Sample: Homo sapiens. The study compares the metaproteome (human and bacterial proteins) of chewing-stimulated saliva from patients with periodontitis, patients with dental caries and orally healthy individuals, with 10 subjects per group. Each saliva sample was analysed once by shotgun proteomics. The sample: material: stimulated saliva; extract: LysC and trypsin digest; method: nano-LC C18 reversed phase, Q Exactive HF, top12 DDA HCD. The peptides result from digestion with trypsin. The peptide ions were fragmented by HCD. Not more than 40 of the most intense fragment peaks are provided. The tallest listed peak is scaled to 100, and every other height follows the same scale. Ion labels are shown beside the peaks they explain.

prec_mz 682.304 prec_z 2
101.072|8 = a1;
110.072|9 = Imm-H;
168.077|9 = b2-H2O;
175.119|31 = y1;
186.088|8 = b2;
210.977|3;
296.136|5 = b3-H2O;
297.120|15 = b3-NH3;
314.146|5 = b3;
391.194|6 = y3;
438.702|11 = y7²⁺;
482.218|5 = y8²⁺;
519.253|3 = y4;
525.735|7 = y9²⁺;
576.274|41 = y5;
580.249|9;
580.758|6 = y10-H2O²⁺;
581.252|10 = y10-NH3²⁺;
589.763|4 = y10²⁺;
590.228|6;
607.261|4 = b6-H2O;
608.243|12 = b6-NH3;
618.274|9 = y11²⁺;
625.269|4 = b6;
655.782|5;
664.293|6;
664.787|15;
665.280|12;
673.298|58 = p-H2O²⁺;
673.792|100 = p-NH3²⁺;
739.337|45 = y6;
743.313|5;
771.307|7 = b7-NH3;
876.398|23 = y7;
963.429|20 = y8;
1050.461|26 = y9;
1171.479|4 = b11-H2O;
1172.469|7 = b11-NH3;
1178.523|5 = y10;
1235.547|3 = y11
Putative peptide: QGQSSHYGQTDR
Confidence: near certain, 99%
Also possible: none
Modifications: none; Molecular formula: C54H82N20O22; Intensity explained: 89%; Source protein: Repetin (RPTN, Q6XPR3); Taxon: Homo sapiens